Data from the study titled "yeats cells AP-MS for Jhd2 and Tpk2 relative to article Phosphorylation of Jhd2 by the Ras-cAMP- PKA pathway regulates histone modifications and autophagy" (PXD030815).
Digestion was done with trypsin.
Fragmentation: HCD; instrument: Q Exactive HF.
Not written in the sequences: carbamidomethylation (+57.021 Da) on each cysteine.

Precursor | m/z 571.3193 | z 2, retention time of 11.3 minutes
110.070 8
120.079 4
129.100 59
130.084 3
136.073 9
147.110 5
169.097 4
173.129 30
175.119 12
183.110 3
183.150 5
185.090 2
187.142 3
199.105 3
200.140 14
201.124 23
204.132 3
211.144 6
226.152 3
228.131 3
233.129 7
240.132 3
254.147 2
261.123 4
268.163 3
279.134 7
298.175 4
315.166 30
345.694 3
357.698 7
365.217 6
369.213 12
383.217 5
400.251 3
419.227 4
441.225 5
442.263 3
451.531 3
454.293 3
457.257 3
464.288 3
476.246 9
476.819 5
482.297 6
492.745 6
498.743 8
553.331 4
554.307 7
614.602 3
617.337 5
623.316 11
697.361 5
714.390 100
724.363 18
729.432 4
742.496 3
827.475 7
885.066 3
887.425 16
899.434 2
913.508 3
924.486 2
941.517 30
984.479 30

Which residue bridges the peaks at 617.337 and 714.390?
The interval measures 97.053 and matches proline (P), residue mass 97.053.

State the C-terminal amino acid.
R, that is, arginine.

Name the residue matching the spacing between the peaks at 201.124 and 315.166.
Between the peaks lies a gap of 114.042, matching asparagine (N), for which the residue mass is 114.043.

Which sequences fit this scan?
TVNIPANSVAR
Confidence: 0.99

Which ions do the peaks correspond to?
m/z 714.390: y7
m/z 315.166: b3
m/z 173.129: a2
m/z 941.517: y9
m/z 201.124: b2
m/z 175.119: y1
m/z 357.698: y7(2+)
m/z 827.475: y8
m/z 211.144: IP internal
m/z 183.150: IP-CO internal
m/z 617.337: y6
m/z 697.361: y7-NH3
m/z 169.097: PA internal
m/z 183.110: b2-H2O
m/z 924.486: y9-NH3

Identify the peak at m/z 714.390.
The ion y7 accounts for m/z 714.390: the last 7 residues (PANSVAR), charge 1+.

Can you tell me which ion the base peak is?
mz=714.390; ion=y7; description=the last 7 residues (PANSVAR), charge 1+